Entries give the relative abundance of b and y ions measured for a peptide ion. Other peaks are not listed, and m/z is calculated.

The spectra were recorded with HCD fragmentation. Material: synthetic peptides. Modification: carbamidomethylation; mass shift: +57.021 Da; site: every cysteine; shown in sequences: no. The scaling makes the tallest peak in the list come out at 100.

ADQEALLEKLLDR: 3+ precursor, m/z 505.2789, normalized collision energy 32
MZ=175.119|INT=42 = y1
MZ=187.071|INT=55 = b2
MZ=258.661|INT=1 = y4^2
MZ=290.146|INT=13 = y2
MZ=315.130|INT=11 = b3
MZ=322.708|INT=14 = y5^2
MZ=387.229|INT=11 = y6^2
MZ=403.230|INT=39 = y3
MZ=443.771|INT=61 = y7^2
MZ=444.173|INT=11 = b4
MZ=500.314|INT=49 = y8^2
MZ=515.210|INT=1 = b5
MZ=516.314|INT=60 = y4
MZ=535.832|INT=87 = y9^2
MZ=556.303|INT=1 = b10^2
MZ=600.353|INT=100 = y10^2
MZ=644.409|INT=54 = y5
MZ=664.383|INT=52 = y11^2
MZ=670.359|INT=2 = b12^2
MZ=721.896|INT=64 = y12^2
MZ=773.452|INT=74 = y6
MZ=886.536|INT=62 = y7
MZ=999.620|INT=24 = y8
MZ=1070.657|INT=21 = y9
MZ=1199.699|INT=6 = y10

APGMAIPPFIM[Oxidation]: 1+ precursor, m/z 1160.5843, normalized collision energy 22
MZ=357.159|INT=1 = b4
MZ=428.196|INT=1 = b5
MZ=523.258|INT=1 = y4
MZ=541.280|INT=8 = b6
MZ=620.311|INT=100 = y5
MZ=638.333|INT=3 = b7
MZ=733.395|INT=6 = y6
MZ=735.386|INT=1 = b8
MZ=804.432|INT=1 = y7
MZ=882.454|INT=5 = b9
MZ=992.494|INT=2 = y9
MZ=995.538|INT=12 = b10
MZ=1089.547|INT=1 = y10

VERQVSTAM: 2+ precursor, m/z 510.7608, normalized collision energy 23
MZ=150.058|INT=74 = y1
MZ=221.095|INT=54 = y2
MZ=229.118|INT=5 = b2
MZ=322.143|INT=11 = y3
MZ=400.717|INT=18 = b7^2
MZ=409.175|INT=14 = y4
MZ=436.235|INT=30 = b8^2
MZ=513.278|INT=6 = b4
MZ=612.346|INT=33 = b5
MZ=699.378|INT=25 = b6
MZ=792.403|INT=9 = y7
MZ=800.426|INT=64 = b7
MZ=871.463|INT=100 = b8

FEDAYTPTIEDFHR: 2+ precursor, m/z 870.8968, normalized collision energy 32
MZ=175.119|INT=12 = y1
MZ=277.118|INT=14 = b2
MZ=392.145|INT=32 = b3
MZ=459.246|INT=15 = y3
MZ=463.182|INT=11 = b4
MZ=558.278|INT=5 = y9^2
MZ=574.273|INT=6 = y4
MZ=816.400|INT=7 = y6
MZ=917.448|INT=7 = y7
MZ=1014.500|INT=100 = y8
MZ=1115.548|INT=38 = y9
MZ=1278.611|INT=22 = y10
MZ=1464.675|INT=9 = y12

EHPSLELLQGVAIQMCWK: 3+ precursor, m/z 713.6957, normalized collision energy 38
MZ=147.113|INT=64 = y1
MZ=267.109|INT=37 = b2
MZ=333.192|INT=41 = y2
MZ=493.223|INT=61 = y3
MZ=552.788|INT=14 = b10^2
MZ=564.278|INT=9 = b5
MZ=624.263|INT=37 = y4
MZ=693.320|INT=81 = b6
MZ=752.322|INT=49 = y5
MZ=788.405|INT=36 = y13^2
MZ=806.404|INT=100 = b7
MZ=865.406|INT=26 = y6
MZ=919.488|INT=47 = b8
MZ=936.443|INT=54 = y7
MZ=1047.547|INT=10 = b9
MZ=1092.533|INT=13 = y9

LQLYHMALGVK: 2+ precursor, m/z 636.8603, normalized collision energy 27
MZ=147.113|INT=25 = y1
MZ=242.150|INT=91 = b2
MZ=246.181|INT=2 = y2
MZ=303.203|INT=11 = y3
MZ=355.234|INT=33 = b3
MZ=378.215|INT=9 = y7^2
MZ=416.287|INT=8 = y4
MZ=459.747|INT=7 = y8^2
MZ=487.324|INT=11 = y5
MZ=514.273|INT=2 = b9^2
MZ=516.289|INT=51 = y9^2
MZ=518.297|INT=3 = b4
MZ=580.318|INT=30 = y10^2
MZ=618.364|INT=20 = y6
MZ=655.356|INT=7 = b5
MZ=755.423|INT=50 = y7
MZ=786.397|INT=11 = b6
MZ=857.434|INT=10 = b7
MZ=918.487|INT=69 = y8
MZ=970.518|INT=9 = b8
MZ=1027.539|INT=15 = b9
MZ=1031.571|INT=100 = y9
MZ=1126.608|INT=17 = b10

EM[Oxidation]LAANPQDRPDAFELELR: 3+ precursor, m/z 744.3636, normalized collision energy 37
MZ=175.119|INT=37 = y1
MZ=277.085|INT=45 = b2
MZ=288.203|INT=70 = y2
MZ=390.169|INT=8 = b3
MZ=417.246|INT=6 = y3
MZ=530.330|INT=18 = y4
MZ=623.333|INT=46 = y10^2
MZ=659.372|INT=5 = y5
MZ=680.846|INT=6 = y11^2
MZ=793.402|INT=100 = y13^2
MZ=806.441|INT=6 = y6
MZ=850.424|INT=37 = y14^2
MZ=877.478|INT=47 = y7
MZ=885.942|INT=78 = y15^2
MZ=921.461|INT=73 = y16^2
MZ=978.003|INT=59 = y17^2
MZ=1089.557|INT=28 = y9
MZ=1425.643|INT=3 = b13

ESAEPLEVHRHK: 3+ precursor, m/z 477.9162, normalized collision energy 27
MZ=147.113|INT=3 = y1
MZ=217.082|INT=3 = b2
MZ=284.172|INT=2 = y2
MZ=338.704|INT=2 = y5^2
MZ=403.225|INT=2 = y6^2
MZ=459.767|INT=4 = y7^2
MZ=508.293|INT=100 = y8^2
MZ=572.815|INT=9 = y9^2
MZ=608.333|INT=12 = y10^2
MZ=651.849|INT=5 = y11^2
MZ=805.443|INT=3 = y6

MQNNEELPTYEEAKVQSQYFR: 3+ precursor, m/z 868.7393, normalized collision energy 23
MZ=175.119|INT=5 = y1
MZ=260.106|INT=77 = b2
MZ=374.149|INT=19 = b3
MZ=488.192|INT=8 = b4
MZ=617.235|INT=24 = b5
MZ=700.341|INT=4 = y5
MZ=746.277|INT=5 = b6
MZ=828.400|INT=8 = y6
MZ=859.361|INT=15 = b7
MZ=873.428|INT=100 = y14^2
MZ=927.468|INT=7 = y7
MZ=929.970|INT=40 = y15^2
MZ=994.492|INT=41 = y16^2
MZ=1059.013|INT=18 = y17^2
MZ=1116.034|INT=13 = y18^2
MZ=1173.056|INT=57 = y19^2